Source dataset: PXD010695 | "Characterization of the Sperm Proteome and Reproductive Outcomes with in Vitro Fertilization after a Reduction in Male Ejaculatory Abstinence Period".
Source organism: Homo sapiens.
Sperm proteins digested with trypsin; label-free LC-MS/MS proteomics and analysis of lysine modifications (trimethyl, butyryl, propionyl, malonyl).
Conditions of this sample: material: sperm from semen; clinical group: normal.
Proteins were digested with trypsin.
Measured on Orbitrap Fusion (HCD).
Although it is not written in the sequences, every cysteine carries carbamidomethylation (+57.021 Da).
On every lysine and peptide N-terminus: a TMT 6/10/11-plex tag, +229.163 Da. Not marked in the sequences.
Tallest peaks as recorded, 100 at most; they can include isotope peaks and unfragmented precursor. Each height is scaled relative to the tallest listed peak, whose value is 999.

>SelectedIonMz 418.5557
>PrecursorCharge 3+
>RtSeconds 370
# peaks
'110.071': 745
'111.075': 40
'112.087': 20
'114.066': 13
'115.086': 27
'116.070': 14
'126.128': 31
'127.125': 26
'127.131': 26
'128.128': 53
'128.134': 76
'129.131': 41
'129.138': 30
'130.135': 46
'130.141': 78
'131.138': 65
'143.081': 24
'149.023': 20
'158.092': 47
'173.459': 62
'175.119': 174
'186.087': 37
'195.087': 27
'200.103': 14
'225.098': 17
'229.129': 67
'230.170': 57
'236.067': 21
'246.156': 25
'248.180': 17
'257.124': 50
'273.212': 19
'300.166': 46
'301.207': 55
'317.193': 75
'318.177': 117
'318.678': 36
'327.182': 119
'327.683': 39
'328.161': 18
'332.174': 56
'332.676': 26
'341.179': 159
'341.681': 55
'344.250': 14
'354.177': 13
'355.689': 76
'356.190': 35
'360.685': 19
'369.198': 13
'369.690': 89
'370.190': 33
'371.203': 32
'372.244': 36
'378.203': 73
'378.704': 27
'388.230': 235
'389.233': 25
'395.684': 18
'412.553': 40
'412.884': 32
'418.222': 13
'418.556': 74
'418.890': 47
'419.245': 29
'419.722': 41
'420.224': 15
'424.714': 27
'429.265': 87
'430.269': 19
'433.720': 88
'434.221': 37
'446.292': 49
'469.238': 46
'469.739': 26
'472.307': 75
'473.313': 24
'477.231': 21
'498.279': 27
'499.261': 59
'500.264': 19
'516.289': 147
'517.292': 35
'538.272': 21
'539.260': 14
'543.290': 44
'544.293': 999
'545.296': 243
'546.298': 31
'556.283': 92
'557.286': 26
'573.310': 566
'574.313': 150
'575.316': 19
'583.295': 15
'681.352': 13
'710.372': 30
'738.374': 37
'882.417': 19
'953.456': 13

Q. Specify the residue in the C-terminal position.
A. R, arginine.

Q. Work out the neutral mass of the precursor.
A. 1252.645 Da, i.e. (m/z − 1.00728) × 3.

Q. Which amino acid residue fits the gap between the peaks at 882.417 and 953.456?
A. Delta = 71.039; match: alanine (A) (residue mass 71.037).

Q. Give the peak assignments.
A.
| m/z | ion |
|---|---|
| 175.12 | y1 +R |
| 246.16 | y2 +A |
| 317.19 | y3 +A |
| 388.23 | y4 +A |
| 516.29 | y5 +Q |
| 573.31 | y6 +G |
| 710.37 | y7 +H |
| 355.69 | y7++ |
| 882.42 | y9 +GD |
| 953.46 | y10 +A |
| 477.23 | y10++ |
| 301.21 | b1 +A |
| 372.24 | b2 +A |
| 429.27 | b3 +G |
| 544.29 | b4 +D |
| 681.35 | b5 +H |
| 341.18 | b5++ |
| 738.37 | b6 +G |
| 369.69 | b6++ |
| 433.72 | b7++ +Q |
| 469.24 | b8++ +A |
| 158.09 | y1-NH3 |
| 229.13 | y2-NH3 |
| 300.17 | y3-NH3 |
| 371.20 | y4-NH3 |
| 499.26 | y5-NH3 |
| 556.28 | y6-NH3 |
| 332.17 | b5-H2O++ |
| 360.69 | b6-H2O++ |
| 424.71 | b7-H2O++ |
| 273.21 | a1 |
| 344.25 | a2 |
| 412.55 | parent-H2O+++ |
| 418.56 | parent+++ |
| 115.09 | internal AA-CO |
| 143.08 | internal AA |
| 186.09 | internal GQ |
| 195.09 | internal HG |
| 200.10 | internal QA |
| 257.12 | internal GQA |
| 328.16 | internal GQAA |
| 110.07 | immonium H |
| 112.09 | immonium R-NH3 |
| 230.17 | tag ion |
| 126.13 | reporter ion |
| 127.13 | reporter ion |
| 127.13 | reporter ion |
| 128.13 | reporter ion |
| 128.13 | reporter ion |
| 129.13 | reporter ion |
| 129.14 | reporter ion |
| 130.14 | reporter ion |
| 130.14 | reporter ion |
| 131.14 | reporter ion |
| 111.08 | immonium H M+1 |
| 332.68 | b5-H2O++ M+1 |
| 341.68 | b5++ M+1 |
| 356.19 | y7++ M+1 |
| 370.19 | b6++ M+1 |
| 389.23 | y4 M+1 |
| 412.88 | parent-H2O+++ M+1 |
| 418.89 | parent+++ M+1 |
| 430.27 | b3 M+1 |
| 434.22 | b7++ M+1 |
| 469.74 | b8++ M+1 |
| 500.26 | y5-NH3 M+1 |
| 517.29 | y5 M+1 |
| 545.30 | b4 M+1 |
| 546.30 | b4 M+2 |
| 557.29 | y6-NH3 M+1 |
| 574.31 | y6 M+1 |
| 575.32 | y6 M+2 |

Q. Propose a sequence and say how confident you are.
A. AAGDHGQAAAR [0.99]

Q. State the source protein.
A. Testis-specific Y-encoded-like protein 5 (TSPYL5, Q86VY4), residues 93 to 103.